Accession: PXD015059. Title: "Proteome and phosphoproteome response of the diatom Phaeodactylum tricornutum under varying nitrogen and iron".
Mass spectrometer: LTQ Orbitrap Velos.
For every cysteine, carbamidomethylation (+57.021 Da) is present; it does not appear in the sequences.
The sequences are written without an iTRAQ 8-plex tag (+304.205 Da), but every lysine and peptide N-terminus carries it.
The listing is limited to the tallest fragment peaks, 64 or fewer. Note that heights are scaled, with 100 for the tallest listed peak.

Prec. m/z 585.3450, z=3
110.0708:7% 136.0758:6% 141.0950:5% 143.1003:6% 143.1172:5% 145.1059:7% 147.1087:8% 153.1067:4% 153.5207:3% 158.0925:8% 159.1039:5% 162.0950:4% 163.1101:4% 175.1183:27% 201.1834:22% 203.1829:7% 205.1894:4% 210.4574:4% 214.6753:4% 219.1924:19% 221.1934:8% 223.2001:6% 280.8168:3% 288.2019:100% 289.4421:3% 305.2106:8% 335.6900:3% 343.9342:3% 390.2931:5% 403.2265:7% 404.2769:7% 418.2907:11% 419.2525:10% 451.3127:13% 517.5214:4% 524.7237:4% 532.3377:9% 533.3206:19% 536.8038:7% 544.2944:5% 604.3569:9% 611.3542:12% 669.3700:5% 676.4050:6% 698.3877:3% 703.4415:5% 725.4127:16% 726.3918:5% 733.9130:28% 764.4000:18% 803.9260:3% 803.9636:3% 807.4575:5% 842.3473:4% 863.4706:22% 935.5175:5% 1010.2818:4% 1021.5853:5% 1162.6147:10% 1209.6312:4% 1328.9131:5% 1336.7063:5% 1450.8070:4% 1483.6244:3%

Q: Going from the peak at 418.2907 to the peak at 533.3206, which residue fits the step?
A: The gap amounts to 115.0299; the matching residue is aspartate (D) at residue mass 115.0269.

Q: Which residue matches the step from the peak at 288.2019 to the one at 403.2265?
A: Spacing 115.0246 -> aspartate (D), residue mass 115.0269.

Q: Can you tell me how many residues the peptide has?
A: 10 residues long.

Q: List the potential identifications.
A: IDAVTKDDIR (0.99)

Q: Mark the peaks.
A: [(158.0925, "y1-NH3"), (175.1183, "y1"), (288.2019, "y2"), (305.2106, "whole tag"), (390.2931, "a1"), (403.2265, "y3"), (418.2907, "b1"), (533.3206, "b2"), (604.3569, "b3"), (611.3542, "y8 2+"), (676.4050, "b7 2+"), (725.4127, "b8-NH3 2+"), (733.9130, "b8 2+"), (764.4000, "int TKDD"), (1336.7063, "y9")]